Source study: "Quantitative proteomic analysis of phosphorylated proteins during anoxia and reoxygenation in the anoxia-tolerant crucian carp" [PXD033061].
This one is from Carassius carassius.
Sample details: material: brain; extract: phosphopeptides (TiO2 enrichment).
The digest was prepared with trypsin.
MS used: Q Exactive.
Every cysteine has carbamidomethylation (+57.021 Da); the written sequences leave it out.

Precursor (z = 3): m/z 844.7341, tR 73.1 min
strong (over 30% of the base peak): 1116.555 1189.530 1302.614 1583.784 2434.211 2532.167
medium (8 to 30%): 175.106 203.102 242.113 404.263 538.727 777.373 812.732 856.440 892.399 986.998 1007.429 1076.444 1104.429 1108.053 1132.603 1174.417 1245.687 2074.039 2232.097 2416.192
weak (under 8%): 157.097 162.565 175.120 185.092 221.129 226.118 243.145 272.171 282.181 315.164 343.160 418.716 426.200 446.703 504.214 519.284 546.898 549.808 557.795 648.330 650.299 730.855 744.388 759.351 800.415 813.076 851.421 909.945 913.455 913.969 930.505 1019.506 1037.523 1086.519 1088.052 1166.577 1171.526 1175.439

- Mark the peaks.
  y1+ +R = 175.120; y3+ +TK = 404.263; y4+ +D = 519.284; y5+ +E = 648.330; y6+ +E = 777.373; y7+ +D = 892.399; y7++ = 446.703; y8+ +D = 1007.429; y8++ = 504.214; y9+ +S[+79.9663] = 1174.417; y18++ = 1086.519; b2+ +TT = 203.102; b8+ = 851.421; b10+ +PA = 1019.506; b11+ +L = 1132.603; b12+ +L = 1245.687; y6-H2O+ = 759.351; y9-H3PO4+ = 1076.444; y9-H3PO4++ = 538.727; y10-H3PO4+ = 1189.530; y11-H3PO4+ = 1302.614; y14-H3PO4+ = 1583.784; y15-H3PO4++ = 856.440; y16-H3PO4++ = 913.455; y17-H3PO4++ = 986.998; y18-H3PO4+ = 2074.039; y18-H3PO4++ = 1037.523; y19-H3PO4++ = 1088.052; y20-H3PO4+ = 2232.097; y20-H3PO4++ = 1116.555; b2-H2O+ = 185.092; b3-H2O+ = 242.113; b4-H2O+ = 343.160; b11-H2O++ = 557.795; a2+ = 175.106; precursor+ = 2532.167; int. NK = 243.145; int. PAL = 282.181

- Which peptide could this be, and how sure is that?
  TTGTTFNKPALLLS[+79.9663]DDEEDTKR, confident, 99%

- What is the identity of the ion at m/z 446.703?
  m/z 446.703: y7++, the last 7 residues (DEEDTKR), charge 2+.

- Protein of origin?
  Eukaryotic translation initiation factor 3 subunit C (eif3c, A0A6P6L348, Carassius auratus), residues 26 to 47.